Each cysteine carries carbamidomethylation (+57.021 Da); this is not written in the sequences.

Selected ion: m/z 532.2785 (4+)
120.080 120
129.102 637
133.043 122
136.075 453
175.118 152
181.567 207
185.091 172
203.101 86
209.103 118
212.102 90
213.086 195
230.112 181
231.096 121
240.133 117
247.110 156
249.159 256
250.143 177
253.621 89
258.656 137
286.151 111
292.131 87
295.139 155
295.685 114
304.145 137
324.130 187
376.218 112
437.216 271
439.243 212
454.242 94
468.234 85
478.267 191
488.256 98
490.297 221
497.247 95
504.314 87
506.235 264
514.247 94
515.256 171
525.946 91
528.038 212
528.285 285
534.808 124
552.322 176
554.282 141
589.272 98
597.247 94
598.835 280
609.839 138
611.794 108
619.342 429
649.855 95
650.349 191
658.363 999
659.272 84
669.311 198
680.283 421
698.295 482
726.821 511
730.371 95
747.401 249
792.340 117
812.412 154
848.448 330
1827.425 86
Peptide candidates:
1) HADICTLPDTEKQIKKQT, very strong, 99%
PTMs: only the fixed ones | Precursor error: +0.5 ppm | Share of listed intensity explained: 33% | Bonds covered: 11 of 17 | Species: Bos taurus
Identified fragments:
immonium C(cam)	133.043
b2	209.103
y2-H2O	230.112
y2-NH3	231.096
y6³⁺	249.159
b3	324.130
y3	376.218
b4	437.216
y11³⁺	439.243
int ICTL	488.256
y4	504.314
y9²⁺	552.322
b5	597.247
y10²⁺	609.839
y11-NH3²⁺	649.855
y11²⁺	658.363
b6-H2O	680.283
b6	698.295

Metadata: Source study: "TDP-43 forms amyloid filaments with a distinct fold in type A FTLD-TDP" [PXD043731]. The sample under study is from Homo sapiens. The study determines cryo-EM structures of assembled TDP-43 filaments from prefrontal cortex of individuals with type A FTLD-TDP. Mass spectrometry of the sarkosyl-insoluble, pronase-treated filament fraction was used to identify post-translational modifications of assembled TDP-43. The two runs are STAGE-tip fractions of chymotryptic digests; there is no control group. Digestion was done with chymotrypsin. The fragmentation method was HCD, and the measurements were made on Orbitrap Eclipse.